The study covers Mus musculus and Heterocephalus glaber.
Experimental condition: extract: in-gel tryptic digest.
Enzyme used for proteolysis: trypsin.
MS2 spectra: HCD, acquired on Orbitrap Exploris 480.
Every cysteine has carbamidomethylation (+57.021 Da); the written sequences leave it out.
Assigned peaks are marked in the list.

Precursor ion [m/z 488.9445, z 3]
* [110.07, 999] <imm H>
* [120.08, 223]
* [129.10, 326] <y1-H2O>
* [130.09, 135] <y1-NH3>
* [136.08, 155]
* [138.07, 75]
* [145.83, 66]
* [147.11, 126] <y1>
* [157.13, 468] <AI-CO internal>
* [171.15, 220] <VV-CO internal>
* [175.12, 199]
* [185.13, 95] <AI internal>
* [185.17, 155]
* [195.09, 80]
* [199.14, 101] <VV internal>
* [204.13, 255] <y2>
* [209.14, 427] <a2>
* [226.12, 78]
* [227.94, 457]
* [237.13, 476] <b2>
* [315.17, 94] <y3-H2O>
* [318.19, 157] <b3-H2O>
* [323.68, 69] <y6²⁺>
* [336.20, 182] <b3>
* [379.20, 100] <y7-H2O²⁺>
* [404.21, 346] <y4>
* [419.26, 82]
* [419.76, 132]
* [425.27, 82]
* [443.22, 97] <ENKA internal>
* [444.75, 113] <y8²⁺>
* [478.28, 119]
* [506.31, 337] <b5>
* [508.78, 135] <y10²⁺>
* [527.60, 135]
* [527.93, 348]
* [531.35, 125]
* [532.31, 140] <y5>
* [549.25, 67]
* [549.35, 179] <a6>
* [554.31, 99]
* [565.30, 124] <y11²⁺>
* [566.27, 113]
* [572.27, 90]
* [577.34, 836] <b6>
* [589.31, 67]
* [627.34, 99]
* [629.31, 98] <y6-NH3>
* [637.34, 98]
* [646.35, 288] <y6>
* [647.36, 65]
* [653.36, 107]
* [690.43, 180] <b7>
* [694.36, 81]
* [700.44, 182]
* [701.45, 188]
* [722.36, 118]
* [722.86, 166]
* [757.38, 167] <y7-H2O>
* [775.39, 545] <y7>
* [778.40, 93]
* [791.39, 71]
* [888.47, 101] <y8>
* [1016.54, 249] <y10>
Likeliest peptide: HVVLGAIENKAEGK, probability 99%
PTMs: none
Bonds covered: 11 of 13
Source protein: N-acylglucosamine 2-epimerase (Naa10, A0AAX6SJD5)
Observed mass: 1463.812 Da